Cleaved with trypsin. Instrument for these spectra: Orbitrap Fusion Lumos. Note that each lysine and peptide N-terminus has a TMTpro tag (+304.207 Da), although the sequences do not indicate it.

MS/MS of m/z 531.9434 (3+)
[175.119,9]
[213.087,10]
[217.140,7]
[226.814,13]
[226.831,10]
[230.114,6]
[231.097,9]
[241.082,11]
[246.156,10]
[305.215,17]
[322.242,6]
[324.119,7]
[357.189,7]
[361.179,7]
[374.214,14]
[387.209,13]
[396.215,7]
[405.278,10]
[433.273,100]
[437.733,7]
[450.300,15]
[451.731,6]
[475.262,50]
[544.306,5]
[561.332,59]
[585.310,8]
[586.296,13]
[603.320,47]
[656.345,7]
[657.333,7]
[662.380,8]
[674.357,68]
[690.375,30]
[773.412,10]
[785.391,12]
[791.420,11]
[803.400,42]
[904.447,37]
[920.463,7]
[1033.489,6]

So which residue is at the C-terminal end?
The residue is arginine (R).

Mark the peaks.
175.119 → y1+
213.087 → ET-H2O internal
230.114 → QT internal
231.097 → ET internal
246.156 → y2+
305.215 → tag ion
357.189 → y3-NH3+
374.214 → y3+
405.278 → a1+
433.273 → b1+
475.262 → y4+
544.306 → b2-NH3+
561.332 → b2+
585.310 → y5-H2O+
586.296 → y5-NH3+
603.320 → y5+
656.345 → y6-H2O+
657.333 → y6-NH3+
662.380 → a3+
674.357 → y6+
690.375 → b3+
773.412 → b4-H2O+
785.391 → y7-H2O+
791.420 → b4+
803.400 → y7+
904.447 → y8+
920.463 → b5+
1033.489 → y9+

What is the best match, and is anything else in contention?
1) QQETEAQTQAR (confidence 99%)

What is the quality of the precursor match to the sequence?
Calculated m/z: 531.9432; error: +0.3 ppm.

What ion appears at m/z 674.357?
Peak at m/z 674.357, assigned y6+: the last 6 residues (AQTQAR), charge 1+.

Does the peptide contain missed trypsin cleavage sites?
Count: 0.